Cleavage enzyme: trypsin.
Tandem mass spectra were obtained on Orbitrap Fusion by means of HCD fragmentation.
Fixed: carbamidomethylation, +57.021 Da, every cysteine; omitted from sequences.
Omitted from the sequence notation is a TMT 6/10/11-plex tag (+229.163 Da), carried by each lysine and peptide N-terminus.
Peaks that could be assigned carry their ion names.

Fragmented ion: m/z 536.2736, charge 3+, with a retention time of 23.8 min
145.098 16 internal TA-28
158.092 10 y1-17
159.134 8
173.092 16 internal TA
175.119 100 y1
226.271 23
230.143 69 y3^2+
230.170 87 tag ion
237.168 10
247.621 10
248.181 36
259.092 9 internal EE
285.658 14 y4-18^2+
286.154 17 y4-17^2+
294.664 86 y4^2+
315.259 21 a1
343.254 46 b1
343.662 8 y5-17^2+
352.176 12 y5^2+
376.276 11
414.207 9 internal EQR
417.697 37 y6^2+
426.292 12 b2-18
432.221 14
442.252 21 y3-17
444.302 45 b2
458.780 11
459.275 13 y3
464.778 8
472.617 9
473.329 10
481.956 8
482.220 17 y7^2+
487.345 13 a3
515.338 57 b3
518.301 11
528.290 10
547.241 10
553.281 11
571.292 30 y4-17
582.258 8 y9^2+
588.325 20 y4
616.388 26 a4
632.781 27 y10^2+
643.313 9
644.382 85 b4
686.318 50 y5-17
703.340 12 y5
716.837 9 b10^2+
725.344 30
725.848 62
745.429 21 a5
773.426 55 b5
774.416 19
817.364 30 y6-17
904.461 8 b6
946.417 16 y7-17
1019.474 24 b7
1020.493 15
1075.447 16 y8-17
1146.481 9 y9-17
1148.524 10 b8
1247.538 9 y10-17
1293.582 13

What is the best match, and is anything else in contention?
LTAEEMDEQRR
P(correct): 0.99

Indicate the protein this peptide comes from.
Ras GTPase-activating-like protein IQGAP3 (IQGAP3, Q86VI3), residues 16 to 26.

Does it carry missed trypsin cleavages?
1, namely after R10.

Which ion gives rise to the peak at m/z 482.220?
Ion: y7^2+. m/z: 482.220. Corresponds to the last 7 residues (EMDEQRR), charge 2+.